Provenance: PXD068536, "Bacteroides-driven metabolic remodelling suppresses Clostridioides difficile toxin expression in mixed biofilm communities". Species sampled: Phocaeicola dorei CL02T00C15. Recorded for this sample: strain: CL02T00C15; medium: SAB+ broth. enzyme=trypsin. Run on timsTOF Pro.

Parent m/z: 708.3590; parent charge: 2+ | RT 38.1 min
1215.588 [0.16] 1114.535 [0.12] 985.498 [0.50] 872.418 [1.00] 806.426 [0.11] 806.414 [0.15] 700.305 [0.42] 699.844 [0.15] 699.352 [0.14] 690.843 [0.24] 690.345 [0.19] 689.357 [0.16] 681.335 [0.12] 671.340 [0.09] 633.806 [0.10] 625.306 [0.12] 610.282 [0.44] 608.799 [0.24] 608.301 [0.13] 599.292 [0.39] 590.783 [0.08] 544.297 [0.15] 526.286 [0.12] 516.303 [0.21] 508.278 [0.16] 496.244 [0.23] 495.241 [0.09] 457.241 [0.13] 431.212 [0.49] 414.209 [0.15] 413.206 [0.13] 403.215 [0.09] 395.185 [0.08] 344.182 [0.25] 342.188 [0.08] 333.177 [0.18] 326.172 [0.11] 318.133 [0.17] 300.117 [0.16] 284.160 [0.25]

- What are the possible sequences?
  LSTELYVNYGEK [0.99]

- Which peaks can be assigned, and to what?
  872.42 y7
985.50 y8
431.21 b4
610.28 y5
599.29 y10-H2O 2+
284.16 b3-H2O
344.18 TEL internal
496.24 y4
516.30 a5
333.18 y3
689.36 b6-H2O
1215.59 y10
699.84 parent-NH3 2+
544.30 b5
699.35 parent-H2O 2+
608.30 y10 2+
413.21 b4-H2O
1114.54 y9
526.29 b5-H2O
806.43 b7
326.17 TEL-H2O internal
403.22 a4

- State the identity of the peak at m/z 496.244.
  m/z 496.244, ion y4, the last 4 residues (YGEK), charge 1+.

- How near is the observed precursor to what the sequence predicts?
  Computed m/z 708.3563, giving +3.8 ppm error.

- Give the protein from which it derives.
  Lipoprotein (E1J06_13170, A0AAX2R576), residues 142 to 153.